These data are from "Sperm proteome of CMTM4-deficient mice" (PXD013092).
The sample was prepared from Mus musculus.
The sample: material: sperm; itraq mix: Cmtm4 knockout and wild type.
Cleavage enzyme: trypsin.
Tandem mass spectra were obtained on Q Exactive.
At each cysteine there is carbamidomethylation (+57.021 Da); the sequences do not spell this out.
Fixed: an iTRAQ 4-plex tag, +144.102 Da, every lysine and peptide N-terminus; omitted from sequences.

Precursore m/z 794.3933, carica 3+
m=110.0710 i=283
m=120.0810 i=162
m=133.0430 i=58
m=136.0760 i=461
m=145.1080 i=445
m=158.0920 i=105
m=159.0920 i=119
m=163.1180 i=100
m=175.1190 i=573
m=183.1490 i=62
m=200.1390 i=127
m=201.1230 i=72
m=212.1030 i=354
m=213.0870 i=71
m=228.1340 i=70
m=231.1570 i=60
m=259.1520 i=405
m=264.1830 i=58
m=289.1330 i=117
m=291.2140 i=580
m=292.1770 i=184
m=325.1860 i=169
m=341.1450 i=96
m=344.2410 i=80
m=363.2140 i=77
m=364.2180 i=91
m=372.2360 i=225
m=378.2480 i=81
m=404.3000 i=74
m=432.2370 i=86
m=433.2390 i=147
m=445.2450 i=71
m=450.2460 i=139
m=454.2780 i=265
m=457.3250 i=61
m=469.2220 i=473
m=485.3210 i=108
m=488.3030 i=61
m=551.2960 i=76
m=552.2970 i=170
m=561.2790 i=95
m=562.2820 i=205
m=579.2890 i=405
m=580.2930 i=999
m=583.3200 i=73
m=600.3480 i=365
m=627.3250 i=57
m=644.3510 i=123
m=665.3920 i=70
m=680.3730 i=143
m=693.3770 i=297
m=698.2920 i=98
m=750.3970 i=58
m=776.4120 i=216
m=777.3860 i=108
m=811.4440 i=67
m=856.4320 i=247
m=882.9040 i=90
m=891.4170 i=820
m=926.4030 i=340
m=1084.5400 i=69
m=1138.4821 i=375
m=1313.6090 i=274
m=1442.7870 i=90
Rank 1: NLLDPNLYRPDVENDYMR - 0.99
PTMs: only the fixed ones
Molecular formula: C101[13C]3H161N28[15N]O33S
Theoretical neutral mass: 2380.1603 Da
Error: -0.9 ppm
Intensity explained: 45%
Backbone bonds with an ion: 10 of 17
Protein match: Testis-expressed protein 44 (Tex44, Q9DA60)
Position in protein: 392-409
Measured neutral mass: 2380.158 Da
Labelled peaks: 136.08 Imm-Y, 145.11 tag ion, 158.09 y1-NH3+, 175.12 y1+, 231.16 a1+, 259.15 b1+, 289.13 y2-NH3+, 325.19 internal PNL, 344.24 a2+, 372.24 b2+, 457.33 a3+, 469.22 y3+, 485.32 b3+, 583.32 b4-NH3+, 600.35 b4+, 644.35 internal PNLYR, 680.37 b5-NH3+, 698.29 y5+, 811.44 b6+, 882.90 y14-NH3++, 891.42 y14++, 926.40 y7+, 1138.48 y9+